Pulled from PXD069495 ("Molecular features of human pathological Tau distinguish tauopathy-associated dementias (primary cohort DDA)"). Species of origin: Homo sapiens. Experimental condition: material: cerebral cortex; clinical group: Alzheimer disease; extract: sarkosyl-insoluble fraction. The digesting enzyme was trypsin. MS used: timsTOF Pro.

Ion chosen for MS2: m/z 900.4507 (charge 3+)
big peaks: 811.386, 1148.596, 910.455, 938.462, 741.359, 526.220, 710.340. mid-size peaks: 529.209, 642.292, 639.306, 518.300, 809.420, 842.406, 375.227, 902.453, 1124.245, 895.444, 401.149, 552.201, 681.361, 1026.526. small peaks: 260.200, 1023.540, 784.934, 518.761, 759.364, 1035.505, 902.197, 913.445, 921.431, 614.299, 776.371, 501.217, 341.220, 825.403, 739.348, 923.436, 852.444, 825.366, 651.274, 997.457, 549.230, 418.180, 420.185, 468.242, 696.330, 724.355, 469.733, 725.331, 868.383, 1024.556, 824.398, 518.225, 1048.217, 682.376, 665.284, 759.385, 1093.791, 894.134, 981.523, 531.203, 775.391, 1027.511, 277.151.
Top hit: YLLQYQEPIPC(+71.04)EQLVTALC(+47.98)DIK
Assignment confidence: 0.90
Other possibilities: none in contention
Mods: propionamide on C11 and trioxidation on C19
Molecular formula: C120H191N27O39S2
Monoisotopic mass: 2698.3234 Da
Mass error: +2.5 ppm
Matched intensity: 74%
Backbone bonds with an ion: 15 of 21
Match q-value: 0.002
Source protein: Proteasome subunit alpha type-4 (PSMA4, P25789)
Species: Homo sapiens
Measured neutral mass: 2698.330 Da
Residues the ladder does not order: Y1-L2, L3-Q4, P10-Q13, I21-K22
Ion assignments: 260.200 y2+ +IK; 375.227 y3+ +D; 526.220 y4+ +C(+47.98); 639.306 y5+ +L; 710.340 y6+ +A; 811.386 y7+ +T; 910.455 y8+ +V; 1023.540 y9+ +L; 776.371 y13++; 277.151 b2+ +YL; 518.300 b4+ +LQ; 681.361 b5+ +Y; 809.420 b6+ +Q; 938.462 b7+ +E; 1035.505 b8+ +P; 1148.596 b9+ +I; 824.398 y14-NH3++; 921.431 b7-NH3+; 341.220 QLV internal; 401.149 PC(+71.04)E internal; 420.185 QYQ internal; 468.242 QEPI internal; 518.225 YQEP internal; 529.209 PC(+71.04)EQ internal; 549.230 QYQE internal; 642.292 PC(+71.04)EQL internal; 739.348 PIPC(+71.04)EQ internal; 741.359 PC(+71.04)EQLV internal